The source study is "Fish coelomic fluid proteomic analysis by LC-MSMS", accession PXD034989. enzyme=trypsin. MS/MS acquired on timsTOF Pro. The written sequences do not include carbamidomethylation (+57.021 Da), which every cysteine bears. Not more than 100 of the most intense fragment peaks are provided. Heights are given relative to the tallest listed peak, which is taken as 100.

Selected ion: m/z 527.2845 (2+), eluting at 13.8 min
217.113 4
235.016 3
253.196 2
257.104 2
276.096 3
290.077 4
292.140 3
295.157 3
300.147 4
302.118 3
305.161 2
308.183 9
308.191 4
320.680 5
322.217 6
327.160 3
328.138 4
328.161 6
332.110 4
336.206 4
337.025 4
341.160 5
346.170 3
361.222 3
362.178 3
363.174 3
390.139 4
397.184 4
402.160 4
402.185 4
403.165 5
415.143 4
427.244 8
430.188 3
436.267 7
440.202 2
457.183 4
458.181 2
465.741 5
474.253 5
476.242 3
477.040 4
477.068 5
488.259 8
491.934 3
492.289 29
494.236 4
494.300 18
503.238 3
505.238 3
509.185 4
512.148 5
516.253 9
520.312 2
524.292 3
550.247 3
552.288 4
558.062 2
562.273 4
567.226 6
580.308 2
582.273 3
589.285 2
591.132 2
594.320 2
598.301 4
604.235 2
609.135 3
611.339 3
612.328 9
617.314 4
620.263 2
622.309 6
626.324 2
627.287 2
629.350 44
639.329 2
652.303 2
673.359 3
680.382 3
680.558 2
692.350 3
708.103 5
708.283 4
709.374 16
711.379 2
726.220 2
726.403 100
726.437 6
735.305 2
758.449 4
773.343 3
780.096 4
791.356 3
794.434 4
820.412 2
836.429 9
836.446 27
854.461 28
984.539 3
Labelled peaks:
492.289  y4
629.350  y5
726.403  y6
854.461  y7
328.161  b3
562.273  b5
305.161  y2-NH3
612.328  y5-NH3
709.374  y6-NH3
292.140  internal-PHG
363.174  internal-QPH
552.288  internal-PHGLF
Potential peptides:
- AQQPHGLFR | 98%
Elemental formula: C47H72N16O12
Monoisotopic mass: 1052.5516 Da
Mass error: +2.7 ppm
Bond coverage: 4 of 8
Measured neutral mass: 1052.554 Da
Stretches of unproven order: A1-Q2, G6-R9